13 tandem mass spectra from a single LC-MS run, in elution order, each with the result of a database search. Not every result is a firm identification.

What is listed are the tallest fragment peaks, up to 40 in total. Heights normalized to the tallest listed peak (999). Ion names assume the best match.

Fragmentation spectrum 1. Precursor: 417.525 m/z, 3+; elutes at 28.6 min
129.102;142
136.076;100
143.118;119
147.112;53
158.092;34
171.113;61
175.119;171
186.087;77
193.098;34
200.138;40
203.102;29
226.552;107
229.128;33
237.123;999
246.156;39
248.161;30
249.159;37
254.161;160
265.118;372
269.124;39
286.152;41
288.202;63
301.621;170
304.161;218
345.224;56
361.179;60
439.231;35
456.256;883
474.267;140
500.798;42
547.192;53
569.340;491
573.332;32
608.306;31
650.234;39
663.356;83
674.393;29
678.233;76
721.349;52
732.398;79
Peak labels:
m/z 175.119: y1
m/z 246.156: y2
m/z 345.224: y3
m/z 474.267: y4
m/z 573.332: y5
m/z 547.192: b4
m/z 678.233: b5
m/z 158.092: y1-NH3
m/z 229.128: y2-NH3
m/z 456.256: y4-H2O
m/z 650.234: a5
Top candidate: DDRC[+57.0215]MVEVAR
Est. probability: 99%
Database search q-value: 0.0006
Order not shown by the fragments: D1-C4

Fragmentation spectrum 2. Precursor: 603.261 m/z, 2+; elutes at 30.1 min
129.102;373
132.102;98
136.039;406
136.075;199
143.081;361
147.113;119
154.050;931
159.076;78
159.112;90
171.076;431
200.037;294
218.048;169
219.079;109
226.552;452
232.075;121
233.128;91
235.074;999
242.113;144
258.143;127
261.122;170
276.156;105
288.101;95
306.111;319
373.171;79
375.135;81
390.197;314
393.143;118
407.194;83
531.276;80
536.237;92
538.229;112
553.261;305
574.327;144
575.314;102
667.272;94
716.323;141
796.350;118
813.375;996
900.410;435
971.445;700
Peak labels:
m/z 147.113: y1
m/z 276.156: y2
m/z 390.197: y3
m/z 553.261: y4
m/z 716.323: y5
m/z 813.375: y6
m/z 407.194: y6 2+
m/z 900.410: y7
m/z 971.445: y8
m/z 235.074: b2
m/z 306.111: b3
m/z 393.143: b4
m/z 129.102: y1-H2O
m/z 258.143: y2-H2O
m/z 373.171: y3-NH3
m/z 536.237: y4-NH3
m/z 796.350: y6-NH3
m/z 171.076: b2-CH4SO
m/z 242.113: b3-CH4SO
m/z 288.101: b3-H2O
m/z 375.135: b4-H2O
m/z 159.076: AS internal
m/z 219.079: M[+15.9949]A internal
m/z 233.128: PY-CO internal
m/z 261.122: PY internal
m/z 538.229: PYYN internal
m/z 667.272: PYYNE internal
m/z 136.075: imm(Y)
Top candidate: SM[+15.9949]ASPYYNEK
Est. probability: 99%
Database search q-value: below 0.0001
Order not shown by the fragments: S1-M2

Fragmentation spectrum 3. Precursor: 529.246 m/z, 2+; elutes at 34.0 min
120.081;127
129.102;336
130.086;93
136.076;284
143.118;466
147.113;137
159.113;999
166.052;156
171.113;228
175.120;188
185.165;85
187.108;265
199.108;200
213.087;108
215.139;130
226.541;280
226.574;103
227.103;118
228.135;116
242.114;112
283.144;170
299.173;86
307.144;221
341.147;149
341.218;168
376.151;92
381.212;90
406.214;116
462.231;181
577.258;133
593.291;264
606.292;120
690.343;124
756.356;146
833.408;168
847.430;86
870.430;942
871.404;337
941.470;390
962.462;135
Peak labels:
m/z 147.113: y1
m/z 381.212: y3
m/z 593.291: y5
m/z 756.356: y6
m/z 187.108: b2
m/z 129.102: y1-H2O
m/z 130.086: y1-NH3
m/z 159.113: a2
m/z 376.151: DYP internal
m/z 136.076: imm(Y)
Top candidate: SVDYPDYAK
Est. probability: 90%
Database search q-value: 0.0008
Order not shown by the fragments: S1-V2, P5-D6, Y7-A8

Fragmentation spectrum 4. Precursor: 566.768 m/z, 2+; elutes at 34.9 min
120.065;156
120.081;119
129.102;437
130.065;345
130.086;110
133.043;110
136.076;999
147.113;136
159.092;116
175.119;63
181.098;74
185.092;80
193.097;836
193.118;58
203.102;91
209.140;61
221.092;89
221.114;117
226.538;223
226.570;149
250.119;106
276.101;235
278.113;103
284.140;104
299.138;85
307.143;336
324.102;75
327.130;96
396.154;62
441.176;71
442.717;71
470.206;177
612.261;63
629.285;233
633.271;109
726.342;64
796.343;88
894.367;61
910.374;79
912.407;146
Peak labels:
m/z 120.065: y1
m/z 221.114: y2
m/z 629.285: b6
m/z 726.342: b7
m/z 912.407: b8
m/z 203.102: y2-H2O
m/z 612.261: b6-NH3
m/z 159.092: imm(W)
Top candidate: KSSPDNPWTT
Est. probability: 85%
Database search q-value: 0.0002
Order not shown by the fragments: K1-N6

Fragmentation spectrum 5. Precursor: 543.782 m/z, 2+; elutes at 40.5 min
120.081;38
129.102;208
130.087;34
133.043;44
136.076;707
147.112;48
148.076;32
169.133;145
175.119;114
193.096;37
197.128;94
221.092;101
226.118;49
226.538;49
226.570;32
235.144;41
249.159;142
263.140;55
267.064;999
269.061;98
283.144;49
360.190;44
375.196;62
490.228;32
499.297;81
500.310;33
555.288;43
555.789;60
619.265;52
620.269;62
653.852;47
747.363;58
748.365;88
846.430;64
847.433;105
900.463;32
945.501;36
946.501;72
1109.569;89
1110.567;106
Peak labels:
m/z 175.119: y1
m/z 900.463: y8
m/z 226.118: b3-H2O
m/z 136.076: imm(Y)
Top candidate: VSGAYTYIGR
Est. probability: 35%

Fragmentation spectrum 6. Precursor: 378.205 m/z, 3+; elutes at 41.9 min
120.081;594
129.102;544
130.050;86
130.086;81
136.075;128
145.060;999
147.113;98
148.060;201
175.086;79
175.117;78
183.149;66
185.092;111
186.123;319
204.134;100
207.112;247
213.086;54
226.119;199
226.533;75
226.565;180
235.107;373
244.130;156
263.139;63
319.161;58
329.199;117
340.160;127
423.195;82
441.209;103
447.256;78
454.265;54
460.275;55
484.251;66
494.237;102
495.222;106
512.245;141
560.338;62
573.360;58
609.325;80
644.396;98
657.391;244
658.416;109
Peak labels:
m/z 147.113: y1
m/z 204.134: y2
m/z 319.161: y3
m/z 447.256: y4
m/z 560.338: y5
m/z 657.391: y6
m/z 329.199: y6 2+
m/z 129.102: y1-H2O
m/z 130.086: y1-NH3
m/z 186.123: y2-H2O
m/z 235.107: a2
m/z 454.265: PLKD internal
m/z 120.081: imm(F)
Top candidate: DFNVPLKDGK
Est. probability: 99%
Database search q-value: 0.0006
Order not shown by the fragments: D1-V4

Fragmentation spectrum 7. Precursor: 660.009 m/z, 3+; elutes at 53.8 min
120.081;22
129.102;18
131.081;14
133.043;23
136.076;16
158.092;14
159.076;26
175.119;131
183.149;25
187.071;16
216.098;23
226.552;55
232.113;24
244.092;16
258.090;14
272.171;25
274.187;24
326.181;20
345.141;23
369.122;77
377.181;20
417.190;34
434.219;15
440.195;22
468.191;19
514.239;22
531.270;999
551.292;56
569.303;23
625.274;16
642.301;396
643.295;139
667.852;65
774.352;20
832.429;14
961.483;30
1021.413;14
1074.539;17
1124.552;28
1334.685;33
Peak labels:
m/z 961.483: y9
m/z 1124.552: y10
m/z 1334.685: y12
m/z 667.852: y12 2+
m/z 159.076: b2
m/z 216.098: b3
m/z 345.141: b4
m/z 1074.539: b11
m/z 129.102: y1-H2O
m/z 131.081: a2
m/z 136.076: imm(Y)
Top candidate: TGGEISVPIYGDKESANIK
Est. probability: 90%
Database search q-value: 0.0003
Order not shown by the fragments: T1-G2, I5-V7, P8-I9, D12-K19

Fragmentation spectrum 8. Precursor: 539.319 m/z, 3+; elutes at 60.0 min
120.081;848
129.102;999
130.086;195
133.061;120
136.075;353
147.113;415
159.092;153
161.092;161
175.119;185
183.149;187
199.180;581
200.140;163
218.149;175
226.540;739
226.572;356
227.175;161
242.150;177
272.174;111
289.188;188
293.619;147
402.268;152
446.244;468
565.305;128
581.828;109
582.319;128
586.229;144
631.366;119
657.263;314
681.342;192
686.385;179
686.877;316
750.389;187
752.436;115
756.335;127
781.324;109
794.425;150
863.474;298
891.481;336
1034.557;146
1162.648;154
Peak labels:
m/z 147.113: y1
m/z 218.149: y2
m/z 289.188: y3
m/z 402.268: y4
m/z 1034.557: y9
m/z 1162.648: y10
m/z 581.828: y10 2+
m/z 631.366: y11 2+
m/z 227.175: b2
m/z 129.102: y1-H2O
m/z 130.086: y1-NH3
m/z 200.140: y2-H2O
m/z 686.385: y12-H2O 2+
m/z 686.877: y12-NH3 2+
m/z 199.180: a2
m/z 120.081: imm(F)
Top candidate: ILQVKEEQFVLAAK
Est. probability: 99%
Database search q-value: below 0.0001
Order not shown by the fragments: E6-V10

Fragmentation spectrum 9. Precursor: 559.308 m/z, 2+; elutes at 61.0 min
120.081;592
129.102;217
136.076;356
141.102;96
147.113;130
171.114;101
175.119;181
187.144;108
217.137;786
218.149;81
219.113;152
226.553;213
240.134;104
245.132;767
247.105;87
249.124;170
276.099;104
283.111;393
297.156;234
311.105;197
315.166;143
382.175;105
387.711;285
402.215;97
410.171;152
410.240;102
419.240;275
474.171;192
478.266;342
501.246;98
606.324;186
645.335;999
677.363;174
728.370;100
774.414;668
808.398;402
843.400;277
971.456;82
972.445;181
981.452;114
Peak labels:
m/z 147.113: y1
m/z 478.266: y4
m/z 606.324: y6
m/z 677.363: y7
m/z 774.414: y8
m/z 387.711: y8 2+
m/z 245.132: b2
m/z 129.102: y1-H2O
m/z 217.137: a2
m/z 297.156: PAGA internal
m/z 120.081: imm(F)
Top candidate: MLVPAGAPSFK
Est. probability: 99%
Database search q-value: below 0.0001
Order not shown by the fragments: M1-L2, G6-A7, P8-F10

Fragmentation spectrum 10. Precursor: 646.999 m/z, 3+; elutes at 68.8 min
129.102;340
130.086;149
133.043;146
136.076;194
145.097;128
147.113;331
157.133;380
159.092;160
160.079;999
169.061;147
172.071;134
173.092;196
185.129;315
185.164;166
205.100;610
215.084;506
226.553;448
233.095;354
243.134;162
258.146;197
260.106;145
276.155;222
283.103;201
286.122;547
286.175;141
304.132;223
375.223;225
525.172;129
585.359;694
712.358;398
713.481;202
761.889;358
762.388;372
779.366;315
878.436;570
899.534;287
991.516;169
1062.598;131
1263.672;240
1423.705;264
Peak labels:
m/z 147.113: y1
m/z 276.155: y2
m/z 375.223: y3
m/z 585.359: y5
m/z 899.534: y7
m/z 1062.598: y8
m/z 1263.672: y10
m/z 1423.705: y11
m/z 712.358: y11 2+
m/z 761.889: y12 2+
m/z 233.095: b2
m/z 304.132: b3
m/z 129.102: y1-H2O
m/z 130.086: y1-NH3
m/z 258.146: y2-H2O
m/z 215.084: b2-H2O
m/z 286.122: b3-H2O
m/z 205.100: a2
m/z 145.097: TA-CO internal
m/z 157.133: AI-CO internal
m/z 173.092: TA internal
m/z 185.129: AI internal
m/z 260.106: VC[+57.0215] internal
m/z 286.175: TAI internal
m/z 525.172: C[+57.0215]SNY internal
m/z 133.043: imm(C(cam))
m/z 136.076: imm(Y)
m/z 159.092: imm(W)
m/z 762.388: y12 2+ iso1
Top candidate: MTAIVC[+57.0215]SNYWKPIVEK
Est. probability: 99%
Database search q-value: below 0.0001
Order not shown by the fragments: M1-T2, S7-N8, W10-K11, P12-I13

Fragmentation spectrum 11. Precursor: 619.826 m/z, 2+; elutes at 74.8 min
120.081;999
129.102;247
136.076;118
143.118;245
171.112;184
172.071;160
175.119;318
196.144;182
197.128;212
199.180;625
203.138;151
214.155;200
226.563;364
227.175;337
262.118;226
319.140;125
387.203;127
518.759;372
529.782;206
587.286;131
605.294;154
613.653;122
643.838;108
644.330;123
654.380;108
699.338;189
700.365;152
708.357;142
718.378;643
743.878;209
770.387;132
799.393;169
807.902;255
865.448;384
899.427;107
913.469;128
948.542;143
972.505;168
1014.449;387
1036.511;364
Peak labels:
m/z 203.138: y2
m/z 605.294: b5
m/z 718.378: b6
m/z 865.448: b7
m/z 1036.511: b9
m/z 518.759: b9 2+
m/z 587.286: b5-H2O
m/z 654.380: b6-CH4SO
m/z 700.365: b6-H2O
m/z 319.140: FNG internal
m/z 120.081: imm(F)
Top candidate: KM[+15.9949]IDTLFNGLA
Est. probability: 80%

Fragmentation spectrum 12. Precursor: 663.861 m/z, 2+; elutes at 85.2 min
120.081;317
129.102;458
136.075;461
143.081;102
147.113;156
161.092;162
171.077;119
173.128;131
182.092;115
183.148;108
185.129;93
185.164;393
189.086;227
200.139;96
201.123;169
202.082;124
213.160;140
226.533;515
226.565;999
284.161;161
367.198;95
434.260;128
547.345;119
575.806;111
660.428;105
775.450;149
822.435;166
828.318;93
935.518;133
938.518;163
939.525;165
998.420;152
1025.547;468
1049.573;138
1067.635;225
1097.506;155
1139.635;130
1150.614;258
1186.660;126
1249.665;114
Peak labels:
m/z 147.113: y1
m/z 434.260: y4
m/z 547.345: y5
m/z 660.428: y6
m/z 775.450: y7
m/z 938.518: y8
m/z 1025.547: y9
m/z 189.086: b2
m/z 129.102: y1-H2O
m/z 171.077: b2-H2O
m/z 284.161: b3-H2O
m/z 161.092: a2
m/z 136.075: imm(Y)
m/z 939.525: y8 iso1
Top candidate: STLSYDLLSSLK
Est. probability: 99%
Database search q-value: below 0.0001
Order not shown by the fragments: S1-T2, S9-L11

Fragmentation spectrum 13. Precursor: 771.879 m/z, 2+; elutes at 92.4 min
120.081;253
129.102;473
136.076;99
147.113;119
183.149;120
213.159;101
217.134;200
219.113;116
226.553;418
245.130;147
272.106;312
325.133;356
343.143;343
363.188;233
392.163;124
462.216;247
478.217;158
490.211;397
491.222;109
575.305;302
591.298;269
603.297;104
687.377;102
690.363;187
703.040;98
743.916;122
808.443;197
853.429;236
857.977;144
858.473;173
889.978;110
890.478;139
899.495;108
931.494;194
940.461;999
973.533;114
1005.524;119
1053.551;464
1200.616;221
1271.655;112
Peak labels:
m/z 147.113: y1
m/z 363.188: y3
m/z 478.217: y4
m/z 591.298: y5
m/z 690.363: y6
m/z 853.429: y7
m/z 940.461: y8
m/z 1053.551: y9
m/z 1200.616: y10
m/z 1271.655: y11
m/z 272.106: b2
m/z 343.143: b3
m/z 490.211: b4
m/z 603.297: b5
m/z 129.102: y1-H2O
m/z 462.216: y8-NH3 2+
m/z 325.133: b3-H2O
m/z 575.305: a5
m/z 213.159: VI internal
m/z 219.113: AF internal
m/z 120.081: imm(F)
m/z 136.076: imm(Y)
Top candidate: C[+39.9949]KAFISYVIDSEK
Est. probability: 75%

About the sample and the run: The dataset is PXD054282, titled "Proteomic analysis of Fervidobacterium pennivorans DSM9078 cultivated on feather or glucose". Sample from Fervidobacterium pennivorans DSM 9078. Experimental condition: strain: DSM 9078; genome: CP003260. enzyme=trypsin. Mass spectrometer used: Orbitrap Exploris 480.